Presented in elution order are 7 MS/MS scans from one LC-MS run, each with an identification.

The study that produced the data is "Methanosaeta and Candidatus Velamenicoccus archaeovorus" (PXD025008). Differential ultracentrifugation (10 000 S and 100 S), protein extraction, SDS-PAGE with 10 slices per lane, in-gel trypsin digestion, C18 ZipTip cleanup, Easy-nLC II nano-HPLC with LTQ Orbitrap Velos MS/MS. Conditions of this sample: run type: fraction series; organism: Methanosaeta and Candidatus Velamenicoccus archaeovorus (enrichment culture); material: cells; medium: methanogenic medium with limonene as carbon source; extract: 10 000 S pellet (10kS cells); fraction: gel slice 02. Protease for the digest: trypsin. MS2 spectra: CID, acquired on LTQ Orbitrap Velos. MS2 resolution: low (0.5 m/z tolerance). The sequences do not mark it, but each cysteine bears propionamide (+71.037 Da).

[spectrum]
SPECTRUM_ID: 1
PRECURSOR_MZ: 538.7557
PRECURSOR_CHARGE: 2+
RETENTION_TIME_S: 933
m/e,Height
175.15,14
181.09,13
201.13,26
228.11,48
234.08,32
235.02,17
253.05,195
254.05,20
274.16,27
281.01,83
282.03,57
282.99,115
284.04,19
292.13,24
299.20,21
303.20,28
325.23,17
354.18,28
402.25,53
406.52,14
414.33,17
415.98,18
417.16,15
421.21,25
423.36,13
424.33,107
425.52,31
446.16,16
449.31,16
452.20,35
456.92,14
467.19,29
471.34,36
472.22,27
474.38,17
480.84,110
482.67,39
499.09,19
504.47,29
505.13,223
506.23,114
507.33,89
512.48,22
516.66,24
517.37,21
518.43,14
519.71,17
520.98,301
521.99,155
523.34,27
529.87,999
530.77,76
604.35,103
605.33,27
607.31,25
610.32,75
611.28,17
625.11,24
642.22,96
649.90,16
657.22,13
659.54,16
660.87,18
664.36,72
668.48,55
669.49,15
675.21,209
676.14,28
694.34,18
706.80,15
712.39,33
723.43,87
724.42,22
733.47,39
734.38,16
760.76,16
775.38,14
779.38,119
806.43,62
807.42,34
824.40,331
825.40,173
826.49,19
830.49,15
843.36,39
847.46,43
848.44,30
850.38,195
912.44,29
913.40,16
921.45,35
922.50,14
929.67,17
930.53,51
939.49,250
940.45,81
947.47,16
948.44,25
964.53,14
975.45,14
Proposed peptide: HDTLSASMSK, 99%
PTMs: none
Formula: C43H73N13O17S
Precursor error: +0.0 ppm
Share of listed intensity explained: 40%
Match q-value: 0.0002
Peak labels:
234.08 → y2
253.05 → b2
354.18 → b3
452.20 → y4
467.19 → b4
523.34 → y5
529.87 → precursor-18^2
607.31 → b6-18
610.32 → y6
611.28 → y6+i
712.39 → b7
723.43 → y7
724.42 → y7+i
806.43 → y8-18
824.40 → y8
843.36 → b8
912.44 → b9-18
913.40 → b9-18+i
921.45 → y9-18
922.50 → y9-18+i
930.53 → b9
939.49 → y9
940.45 → y9+i

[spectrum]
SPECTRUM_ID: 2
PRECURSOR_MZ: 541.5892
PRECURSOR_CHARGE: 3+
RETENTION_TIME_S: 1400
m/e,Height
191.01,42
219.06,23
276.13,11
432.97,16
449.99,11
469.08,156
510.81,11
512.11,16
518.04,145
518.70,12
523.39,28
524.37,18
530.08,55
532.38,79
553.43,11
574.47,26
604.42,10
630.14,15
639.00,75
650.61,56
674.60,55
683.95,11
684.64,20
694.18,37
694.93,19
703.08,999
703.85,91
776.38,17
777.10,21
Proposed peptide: AFGAENHEVDKYSR, 90%
PTMs: none
Formula: C70H103N21O24
Precursor error: -1.7 ppm
Share of listed intensity explained: 66%
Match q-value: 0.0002
Peak labels:
191.01 → a2
219.06 → b2
469.08 → y12^3 or b9-18^2
574.47 → y9^2
639.00 → y10^2
674.60 → y11^2
703.08 → y12^2

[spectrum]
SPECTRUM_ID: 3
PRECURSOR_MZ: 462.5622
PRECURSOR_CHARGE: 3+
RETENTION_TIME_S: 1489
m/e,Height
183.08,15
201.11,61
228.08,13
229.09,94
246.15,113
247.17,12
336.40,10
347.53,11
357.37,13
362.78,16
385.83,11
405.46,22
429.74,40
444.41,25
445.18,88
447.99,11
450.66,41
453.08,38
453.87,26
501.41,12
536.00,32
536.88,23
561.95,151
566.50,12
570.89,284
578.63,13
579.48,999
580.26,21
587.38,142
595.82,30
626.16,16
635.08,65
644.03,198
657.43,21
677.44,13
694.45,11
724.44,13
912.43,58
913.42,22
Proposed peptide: VESMQIEHADVK, 90%
PTMs: none
Formula: C58H96N16O21S
Precursor error: -0.6 ppm
Share of listed intensity explained: 71%
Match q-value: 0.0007
Peak labels:
201.11 → a2
229.09 → b2
246.15 → y2
429.74 → y11^3
536.00 → y9^2
561.95 → b10-18^2
570.89 → b10^2
579.48 → y10^2
644.03 → y11^2

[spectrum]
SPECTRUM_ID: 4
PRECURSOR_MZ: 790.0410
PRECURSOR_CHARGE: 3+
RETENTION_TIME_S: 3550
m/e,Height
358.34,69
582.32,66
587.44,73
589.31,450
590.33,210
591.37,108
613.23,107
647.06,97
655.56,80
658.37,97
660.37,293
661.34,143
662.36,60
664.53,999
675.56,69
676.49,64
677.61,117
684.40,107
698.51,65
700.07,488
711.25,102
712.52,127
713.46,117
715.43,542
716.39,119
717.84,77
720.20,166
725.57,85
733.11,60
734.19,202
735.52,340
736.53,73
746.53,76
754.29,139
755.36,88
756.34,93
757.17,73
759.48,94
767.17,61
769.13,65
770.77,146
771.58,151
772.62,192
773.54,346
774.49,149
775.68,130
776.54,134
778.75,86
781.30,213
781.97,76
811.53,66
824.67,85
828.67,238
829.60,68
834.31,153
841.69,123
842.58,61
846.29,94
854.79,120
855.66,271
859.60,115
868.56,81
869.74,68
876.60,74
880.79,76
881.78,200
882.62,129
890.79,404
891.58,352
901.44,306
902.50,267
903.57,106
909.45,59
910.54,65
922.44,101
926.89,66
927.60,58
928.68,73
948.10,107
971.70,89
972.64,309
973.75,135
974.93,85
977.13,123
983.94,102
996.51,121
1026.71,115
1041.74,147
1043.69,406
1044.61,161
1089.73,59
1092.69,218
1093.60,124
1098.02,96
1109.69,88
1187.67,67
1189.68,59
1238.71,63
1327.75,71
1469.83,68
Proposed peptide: MAHEDGIGVGDVGDIEIAGEDIR, 99%
PTMs: none
Formula: C98H158N28O38S
Precursor error: -0.0 ppm
Share of listed intensity explained: 22%
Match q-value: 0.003
Peak labels:
582.32 → b12-18^2
589.31 → y5
590.33 → y5+i
660.37 → y6
661.34 → y6+i
677.61 → b14^2
734.19 → b15^2
746.53 → y22^3
754.29 → b7
755.36 → b7+i
756.34 → y7-17
773.54 → y7
774.49 → y7+i
811.53 → b8
854.79 → b17^2
890.79 → b18^2
910.54 → b9
983.94 → b20^2
1187.67 → y11
1238.71 → b13

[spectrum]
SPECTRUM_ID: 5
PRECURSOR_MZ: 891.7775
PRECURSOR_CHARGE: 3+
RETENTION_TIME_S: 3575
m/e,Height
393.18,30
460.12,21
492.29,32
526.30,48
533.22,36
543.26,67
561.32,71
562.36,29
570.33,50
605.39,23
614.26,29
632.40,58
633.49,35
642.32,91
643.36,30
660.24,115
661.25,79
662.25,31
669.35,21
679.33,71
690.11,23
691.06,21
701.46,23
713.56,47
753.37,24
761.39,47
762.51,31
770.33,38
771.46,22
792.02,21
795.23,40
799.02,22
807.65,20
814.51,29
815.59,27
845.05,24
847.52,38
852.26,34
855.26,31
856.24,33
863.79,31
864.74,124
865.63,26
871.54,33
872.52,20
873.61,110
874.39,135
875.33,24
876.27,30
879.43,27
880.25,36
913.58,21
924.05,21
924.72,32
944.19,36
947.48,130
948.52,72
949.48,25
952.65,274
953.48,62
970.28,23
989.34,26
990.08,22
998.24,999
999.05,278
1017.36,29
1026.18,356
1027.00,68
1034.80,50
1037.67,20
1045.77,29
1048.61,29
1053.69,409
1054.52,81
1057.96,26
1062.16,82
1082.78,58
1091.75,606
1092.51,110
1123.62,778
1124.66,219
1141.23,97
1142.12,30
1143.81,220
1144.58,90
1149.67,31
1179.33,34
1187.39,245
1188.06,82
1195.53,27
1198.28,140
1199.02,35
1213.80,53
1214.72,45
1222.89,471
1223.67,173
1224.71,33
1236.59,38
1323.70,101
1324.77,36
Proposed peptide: TQASYQPIPVYHNNIWEAPAFAR, 99%
PTMs: none
Formula: C124H177N33O34
Precursor error: -1.1 ppm
Share of listed intensity explained: 29%
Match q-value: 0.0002
Peak labels:
393.18 → y3
561.32 → y5
562.36 → y5+i
632.40 → y6
679.33 → b6
761.39 → y7
947.48 → y8
948.52 → y8+i
998.24 → y17^2
1062.16 → y18^2
1141.23 → b20^2
1143.81 → y19^2
1187.39 → y20^2
1222.89 → y21^2

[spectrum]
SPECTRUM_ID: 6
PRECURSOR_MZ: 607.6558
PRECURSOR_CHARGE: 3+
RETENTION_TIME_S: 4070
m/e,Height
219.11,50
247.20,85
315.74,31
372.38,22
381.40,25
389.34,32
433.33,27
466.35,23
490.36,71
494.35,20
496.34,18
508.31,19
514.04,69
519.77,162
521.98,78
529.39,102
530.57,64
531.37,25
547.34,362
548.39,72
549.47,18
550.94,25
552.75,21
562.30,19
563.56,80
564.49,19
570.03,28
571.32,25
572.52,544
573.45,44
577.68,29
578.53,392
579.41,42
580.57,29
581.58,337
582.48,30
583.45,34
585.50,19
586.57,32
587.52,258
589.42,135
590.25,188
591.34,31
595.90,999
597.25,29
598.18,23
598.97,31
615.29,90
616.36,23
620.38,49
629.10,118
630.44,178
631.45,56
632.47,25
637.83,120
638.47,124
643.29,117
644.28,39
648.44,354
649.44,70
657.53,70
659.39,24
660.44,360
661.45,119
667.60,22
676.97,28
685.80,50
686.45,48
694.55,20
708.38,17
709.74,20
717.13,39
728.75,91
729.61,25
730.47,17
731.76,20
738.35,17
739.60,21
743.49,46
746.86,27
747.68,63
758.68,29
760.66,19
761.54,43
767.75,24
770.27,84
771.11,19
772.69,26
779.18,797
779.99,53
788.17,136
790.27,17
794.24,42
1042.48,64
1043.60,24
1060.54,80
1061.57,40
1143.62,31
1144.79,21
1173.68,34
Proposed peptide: FVWNIPDSTLTGTTLR, 99%
PTMs: none
Formula: C83H129N21O25
Precursor error: -0.7 ppm
Share of listed intensity explained: 55%
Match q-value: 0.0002
Peak labels:
247.20 → b2
389.34 → y3
433.33 → b3
490.36 → y4
529.39 → y5-18 or b4-18
547.34 → y5 or b4
572.52 → y11-18^2
578.53 → b10-18^2
581.58 → y11^2
587.52 → b10^2
629.10 → b11-18^2 or y12-18^2
630.44 → y6-18
637.83 → y12^2 or b11^2
643.29 → b5-17
644.28 → b5-17+i
648.44 → y6
649.44 → y6+i
660.44 → b5
661.45 → b5+i
743.49 → y7-18
761.54 → y7
779.18 → y14-18^2
788.17 → y14^2
1060.54 → b9
1061.57 → b9+i
1173.68 → b10

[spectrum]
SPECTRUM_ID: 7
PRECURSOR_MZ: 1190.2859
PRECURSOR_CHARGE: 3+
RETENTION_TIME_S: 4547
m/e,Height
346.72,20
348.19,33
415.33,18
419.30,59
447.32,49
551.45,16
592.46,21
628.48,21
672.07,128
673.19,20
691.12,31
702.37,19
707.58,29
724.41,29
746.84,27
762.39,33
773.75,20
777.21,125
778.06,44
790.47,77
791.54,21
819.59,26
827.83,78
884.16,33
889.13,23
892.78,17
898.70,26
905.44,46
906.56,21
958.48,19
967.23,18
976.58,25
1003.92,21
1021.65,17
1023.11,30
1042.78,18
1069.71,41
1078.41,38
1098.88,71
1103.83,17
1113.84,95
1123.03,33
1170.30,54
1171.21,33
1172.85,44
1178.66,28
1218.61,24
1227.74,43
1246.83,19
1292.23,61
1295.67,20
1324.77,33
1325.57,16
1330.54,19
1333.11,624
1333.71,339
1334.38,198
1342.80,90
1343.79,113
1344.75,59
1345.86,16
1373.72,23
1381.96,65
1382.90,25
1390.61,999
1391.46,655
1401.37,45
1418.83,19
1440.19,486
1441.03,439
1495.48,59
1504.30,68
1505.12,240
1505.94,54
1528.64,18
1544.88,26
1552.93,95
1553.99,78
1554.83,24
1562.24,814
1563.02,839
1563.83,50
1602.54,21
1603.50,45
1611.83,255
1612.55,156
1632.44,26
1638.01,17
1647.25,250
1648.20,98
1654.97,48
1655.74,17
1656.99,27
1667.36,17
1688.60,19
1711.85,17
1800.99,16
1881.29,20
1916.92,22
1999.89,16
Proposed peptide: FEAVDEVDPDIIALQFLTPIPGSPIWEEATKK, 99%
PTMs: none
Formula: C166H254N36O51
Precursor error: -0.8 ppm
Share of listed intensity explained: 49%
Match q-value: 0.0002
Peak labels:
348.19 → b3
419.30 → a4
672.07 → y12^2
777.21 → y14^2
790.47 → b7
791.54 → b7+i
884.16 → y16^2
905.44 → b8
906.56 → b8+i
1078.41 → y19^2
1113.84 → y20^2
1170.30 → y21^2
1227.74 → y11-18
1324.77 → y12-18
1333.11 → y24^2
1342.80 → y12
1343.79 → b12
1344.75 → b12+i
1390.61 → y25^2
1440.19 → y26^2
1504.30 → y27^2
1552.93 → y14
1553.99 → y14+i
1562.24 → y28^2 or b28^2
1611.83 → y29^2
1647.25 → y30^2